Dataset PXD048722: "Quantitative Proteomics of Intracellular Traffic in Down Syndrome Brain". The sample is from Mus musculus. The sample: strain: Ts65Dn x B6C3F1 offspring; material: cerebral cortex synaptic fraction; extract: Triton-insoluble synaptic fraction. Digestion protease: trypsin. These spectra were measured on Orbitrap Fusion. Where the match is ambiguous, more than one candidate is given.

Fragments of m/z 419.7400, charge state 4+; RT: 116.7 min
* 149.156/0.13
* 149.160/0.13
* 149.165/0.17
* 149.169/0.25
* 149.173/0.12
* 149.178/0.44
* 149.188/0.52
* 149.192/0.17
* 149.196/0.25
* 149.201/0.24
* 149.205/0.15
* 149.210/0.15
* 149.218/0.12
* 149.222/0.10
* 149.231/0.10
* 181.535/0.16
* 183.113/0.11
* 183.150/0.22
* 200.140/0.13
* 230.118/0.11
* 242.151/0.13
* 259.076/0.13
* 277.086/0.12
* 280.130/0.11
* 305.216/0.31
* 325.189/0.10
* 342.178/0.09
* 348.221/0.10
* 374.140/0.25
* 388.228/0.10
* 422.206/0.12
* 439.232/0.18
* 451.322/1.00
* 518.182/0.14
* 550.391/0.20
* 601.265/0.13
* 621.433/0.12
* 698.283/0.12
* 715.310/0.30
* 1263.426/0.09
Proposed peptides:
  M[+15.9949]EPLNNLQVAVK[+304.2071] | 99%
Mods: oxidation on M1 and a TMTpro tag on K12 | Formula: C67[13C]7H127N17[15N]2O22S | Monoisotopic mass: 1674.9299 Da | Error: +0.6 ppm | Matched intensity: 40% | Cleavages seen: 7 of 11 | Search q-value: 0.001 | Measured neutral mass: 1674.931 Da | Residues the ladder does not order: M1-E2, L4-N5, L7-V9
Interpreted peaks:
451.322: y1
305.216: cleaved tag
715.310: b6
374.140: b3
550.391: y2
439.232: int PLNN
259.076: b2-H2O
601.265: b5
277.086: b2
621.433: y3
698.283: b6-NH3
325.189: int PLN
342.178: int LNN